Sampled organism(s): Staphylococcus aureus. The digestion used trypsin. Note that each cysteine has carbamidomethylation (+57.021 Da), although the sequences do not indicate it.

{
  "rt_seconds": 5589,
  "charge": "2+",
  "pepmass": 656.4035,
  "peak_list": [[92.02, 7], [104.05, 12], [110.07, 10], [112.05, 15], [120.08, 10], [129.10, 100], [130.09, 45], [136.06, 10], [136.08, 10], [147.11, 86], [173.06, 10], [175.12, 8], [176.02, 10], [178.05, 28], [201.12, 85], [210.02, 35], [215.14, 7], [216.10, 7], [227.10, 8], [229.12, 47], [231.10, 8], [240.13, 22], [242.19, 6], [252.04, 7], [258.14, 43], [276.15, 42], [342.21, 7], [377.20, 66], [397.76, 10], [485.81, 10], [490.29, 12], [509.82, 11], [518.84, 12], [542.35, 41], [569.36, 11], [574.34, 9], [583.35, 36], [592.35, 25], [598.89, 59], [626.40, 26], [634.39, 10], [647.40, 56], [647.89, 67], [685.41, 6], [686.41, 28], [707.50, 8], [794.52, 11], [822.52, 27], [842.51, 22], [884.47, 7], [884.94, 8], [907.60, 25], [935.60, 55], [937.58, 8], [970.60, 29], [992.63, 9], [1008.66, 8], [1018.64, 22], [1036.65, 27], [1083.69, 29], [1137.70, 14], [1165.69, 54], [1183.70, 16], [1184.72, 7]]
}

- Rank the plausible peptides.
  DILKRPVITEK
Conf.: 99%

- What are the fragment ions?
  {"129.10": "y1-H2O", "147.11": "y1", "201.12": "a2", "647.89": "precursor-NH3 2+", "377.20": "y3", "598.89": "y10 2+", "647.40": "precursor-H2O 2+", "935.60": "b8", "1165.69": "b10", "229.12": "b2", "130.09": "y1-NH3", "258.14": "y2-H2O", "276.15": "y2", "542.35": "y9 2+", "583.35": "b10 2+", "1083.69": "y9", "970.60": "y8", "686.41": "y6", "1036.65": "b9", "822.52": "b7", "626.40": "b5", "907.60": "a8", "842.51": "y7", "1018.64": "b9-H2O", "1137.70": "a10", "490.29": "y4", "509.82": "b9-H2O 2+", "794.52": "a7", "485.81": "y8 2+", "574.34": "b10-H2O 2+", "231.10": "TE internal", "1008.66": "a9", "342.21": "b3", "215.14": "IT internal", "242.19": "LK internal"}

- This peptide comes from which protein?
  Large ribosomal subunit protein uL23 (rplW, Q99S23), residues 5 to 15.

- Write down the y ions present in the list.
  y1, y2, y3, y4, y6, y7, y8, y9 and y10.

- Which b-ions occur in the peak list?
  b2, b3, b5, b7, b8, b9 and b10.

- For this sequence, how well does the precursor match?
  m/z (calc) = 656.4034; error = +0.2 ppm.